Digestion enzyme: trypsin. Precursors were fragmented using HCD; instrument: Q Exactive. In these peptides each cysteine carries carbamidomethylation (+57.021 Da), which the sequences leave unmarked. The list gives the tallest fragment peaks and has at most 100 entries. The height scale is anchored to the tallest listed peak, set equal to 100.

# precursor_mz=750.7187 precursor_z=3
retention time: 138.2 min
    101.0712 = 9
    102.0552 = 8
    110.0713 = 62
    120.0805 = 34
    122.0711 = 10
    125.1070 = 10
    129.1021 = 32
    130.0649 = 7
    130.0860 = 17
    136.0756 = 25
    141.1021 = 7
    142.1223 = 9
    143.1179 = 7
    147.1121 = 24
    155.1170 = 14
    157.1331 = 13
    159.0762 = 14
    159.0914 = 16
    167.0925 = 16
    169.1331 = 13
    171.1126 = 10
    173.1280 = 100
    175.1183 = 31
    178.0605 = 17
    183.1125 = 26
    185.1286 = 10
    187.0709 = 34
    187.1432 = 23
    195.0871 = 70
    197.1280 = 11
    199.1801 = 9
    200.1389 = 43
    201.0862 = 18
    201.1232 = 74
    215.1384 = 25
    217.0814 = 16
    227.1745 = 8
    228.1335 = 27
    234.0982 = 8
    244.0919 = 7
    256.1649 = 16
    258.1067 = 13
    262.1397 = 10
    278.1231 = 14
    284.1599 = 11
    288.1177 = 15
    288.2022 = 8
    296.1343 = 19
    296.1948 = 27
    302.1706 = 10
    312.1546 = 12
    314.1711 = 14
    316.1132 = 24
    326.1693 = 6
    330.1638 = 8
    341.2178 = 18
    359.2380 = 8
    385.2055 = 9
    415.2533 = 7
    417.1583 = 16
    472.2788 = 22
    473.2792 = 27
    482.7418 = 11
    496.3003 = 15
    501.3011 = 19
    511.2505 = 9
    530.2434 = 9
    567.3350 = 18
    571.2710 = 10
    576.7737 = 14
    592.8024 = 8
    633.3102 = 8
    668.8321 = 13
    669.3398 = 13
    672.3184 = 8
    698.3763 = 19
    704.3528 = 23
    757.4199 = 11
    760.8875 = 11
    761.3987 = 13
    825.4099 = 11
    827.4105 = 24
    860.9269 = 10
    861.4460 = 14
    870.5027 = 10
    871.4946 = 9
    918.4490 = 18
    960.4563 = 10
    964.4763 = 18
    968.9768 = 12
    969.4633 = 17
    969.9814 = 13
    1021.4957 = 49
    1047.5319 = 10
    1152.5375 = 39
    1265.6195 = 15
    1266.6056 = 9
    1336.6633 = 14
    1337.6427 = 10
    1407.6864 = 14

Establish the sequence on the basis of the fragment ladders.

A precursor at m/z 750.7187 with charge 3+ means a neutral mass of 2249.134 Da.

The y ladder begins at 19.018 (water plus a proton) and is read from the C-terminus:
y1 175.1183: +156.1005 = R
y2 288.2022: +113.0839 = L/I
y3 359.2380: +71.0358 = A
y4 496.3003: +137.0623 = H
y5 567.3350: +71.0347 = A
y6 698.3763: +131.0413 = M
y7 827.4105: +129.0342 = E
y8 964.4763: +137.0658 = H
y9 1021.4957: +57.0194 = G
y10 1152.5375: +131.0418 = M
y11 1265.6195: +113.0820 = L/I
y12 1336.6633: +71.0438 = A
y13 1407.6864: +71.0231 = A
MH+ - last y ion: 842.46 = an open gap

With a proton (1.007) as the starting point, the b ladder from the N-terminus reads:
b2 201.1232: +200.1159 = possibly L/I + S, or T + V
b4 415.2533: +214.1301 = possibly L/I + T

b 415.2533 plus y 1407.6864 differs from the neutral mass plus two protons by 428.21 = an open gap

These steps get as far as [200.1159 Da][214.1301 Da][428.21 Da]AALMGHEMAHALR, leaving the gaps open. L stands for leucine or isoleucine, which have the same mass.

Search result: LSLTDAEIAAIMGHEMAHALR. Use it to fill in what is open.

200.1159 Da is LS, whose residues add up to 200.116.
214.1301 Da is LT, whose residues add up to 214.132.
428.21 Da is DAEI, whose residues add up to 428.191.
Calculated mass 2249.130 Da; observed 2249.134 Da.

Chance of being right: 99%
Ions assigned: 102.0552 imm(E) | 110.0713 imm(H) | 157.1331 internal IA-CO | 159.0762 internal DA-CO | 167.0925 internal GH-CO | 173.1280 a2 | 175.1183 y1 | 183.1125 b2-H2O | 185.1286 internal IA | 187.0709 internal DA | 187.1432 internal LT-CO | 195.0871 internal GH | 197.1280 internal LT-H2O | 201.0862 internal AE | 201.1232 b2 | 215.1384 internal LT | 217.0814 internal TD | 256.1649 internal IAA | 284.1599 internal SLT-H2O | 288.1177 internal TDA | 288.2022 y2 | 296.1948 b3-H2O | 302.1706 internal SLT | 312.1546 internal LTD-H2O | 314.1711 internal AEI | 316.1132 internal DAE | 330.1638 internal LTD | 359.2380 y3 | 385.2055 internal AEIA | 415.2533 b4 | 417.1583 internal TDAE | 482.7418 y8^2+ | 496.3003 y4 | 511.2505 y9^2+ | 567.3350 y5 | 576.7737 y10^2+ | 633.3102 y11^2+ | 668.8321 y12^2+ | 669.3398 y12^2+ 13C | 698.3763 y6 | 704.3528 y13^2+ | 760.8875 y14^2+ | 825.4099 y15^2+ | 827.4105 y7 | 860.9269 y16^2+ | 918.4490 y17^2+ | 960.4563 y18-NH3^2+ | 964.4763 y8 | 968.9768 y18^2+ | 1021.4957 y9 | 1152.5375 y10 | 1265.6195 y11 | 1336.6633 y12 | 1407.6864 y13